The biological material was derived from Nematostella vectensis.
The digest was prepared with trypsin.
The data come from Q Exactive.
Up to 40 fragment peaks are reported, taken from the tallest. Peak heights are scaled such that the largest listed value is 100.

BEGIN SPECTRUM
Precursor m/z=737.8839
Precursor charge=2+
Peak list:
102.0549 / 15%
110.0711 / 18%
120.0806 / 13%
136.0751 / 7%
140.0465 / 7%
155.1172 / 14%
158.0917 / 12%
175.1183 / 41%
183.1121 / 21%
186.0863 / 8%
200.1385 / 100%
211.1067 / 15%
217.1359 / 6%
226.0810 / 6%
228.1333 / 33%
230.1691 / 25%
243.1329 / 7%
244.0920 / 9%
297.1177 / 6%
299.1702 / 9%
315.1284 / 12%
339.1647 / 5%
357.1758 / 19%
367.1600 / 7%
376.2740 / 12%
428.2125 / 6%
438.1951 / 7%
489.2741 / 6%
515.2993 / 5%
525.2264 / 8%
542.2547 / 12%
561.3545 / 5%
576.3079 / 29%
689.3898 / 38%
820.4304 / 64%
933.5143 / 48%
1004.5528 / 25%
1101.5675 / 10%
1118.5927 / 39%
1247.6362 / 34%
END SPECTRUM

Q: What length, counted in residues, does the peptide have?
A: Number of residues: 13.

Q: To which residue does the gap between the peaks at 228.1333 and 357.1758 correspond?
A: Observed 129.0425, residue mass 129.0426, matched to glutamate (E).

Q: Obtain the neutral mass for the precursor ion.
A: By the relation M = (m/z − 1.00728) × 2, M is 1473.753 Da.

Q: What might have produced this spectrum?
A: NLENALMLSNSLR
Match confidence: almost certain, 99%

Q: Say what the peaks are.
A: a2 at 200.1385, y7 at 820.4304, y8 at 933.5143, y1 at 175.1183, y10 at 1118.5927, y6 at 689.3898, y11 at 1247.6362, b2 at 228.1333, y5 at 576.3079, y9 at 1004.5528, b3 at 357.1758, b2-17 at 211.1067, imm. E at 102.0549, b5 at 542.2547, y1-17 at 158.0917, internal ENA at 315.1284, y10-17 at 1101.5675, internal EN at 244.0920, internal NAL at 299.1702, b5-17 at 525.2264, internal NA at 186.0863, internal LE at 243.1329, internal ENA-18 at 297.1177, y4 at 489.2741, internal LENA at 428.2125, internal EN-18 at 226.0810, b3-18 at 339.1647

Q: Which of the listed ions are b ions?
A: b2, b3 and b5.

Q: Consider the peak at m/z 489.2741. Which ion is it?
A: That's y4 at m/z 489.2741, in other words the last 4 residues (NSLR), charge 1+.